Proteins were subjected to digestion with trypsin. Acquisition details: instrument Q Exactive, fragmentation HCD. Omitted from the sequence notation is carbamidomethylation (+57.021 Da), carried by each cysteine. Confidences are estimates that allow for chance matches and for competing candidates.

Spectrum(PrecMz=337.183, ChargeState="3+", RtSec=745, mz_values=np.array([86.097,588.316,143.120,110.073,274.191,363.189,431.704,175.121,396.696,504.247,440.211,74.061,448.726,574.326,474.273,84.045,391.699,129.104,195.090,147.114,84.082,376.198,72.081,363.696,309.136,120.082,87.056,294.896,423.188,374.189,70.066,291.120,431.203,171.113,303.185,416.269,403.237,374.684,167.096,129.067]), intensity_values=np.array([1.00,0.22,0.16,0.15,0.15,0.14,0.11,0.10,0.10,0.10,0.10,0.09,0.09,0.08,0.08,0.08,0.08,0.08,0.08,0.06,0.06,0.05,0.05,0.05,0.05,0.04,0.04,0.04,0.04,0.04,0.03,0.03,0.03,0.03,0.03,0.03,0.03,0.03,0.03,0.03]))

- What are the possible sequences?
  INGHNAEVR, 0.99

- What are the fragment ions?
  72.081 = V immonium, 84.045 = E-H2O immonium, 86.097 = L/I immonium, 87.056 = N immonium, 110.073 = H immonium, 167.096 = int GH-CO, 175.121 = y1, 195.090 = int GH, 274.191 = y2, 309.136 = int NGH, 363.189 = y6 2+, 391.699 = y7 2+, 403.237 = y3, 440.211 = y8-NH3 2+, 448.726 = y8 2+, 474.273 = y4, 588.316 = y5

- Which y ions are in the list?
  y1, y2, y3, y4, y5, y6, y7 and y8.

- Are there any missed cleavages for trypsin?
  No missed sites.

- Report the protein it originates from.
  Heterogeneous nuclear ribonucleoproteins A2/B1 (HNRNPA2B1, P22626), residues 177 to 185.

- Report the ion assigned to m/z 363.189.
  You are looking at y6 2+ at m/z 363.189, which corresponds to the last 6 residues (HNAEVR), charge 2+.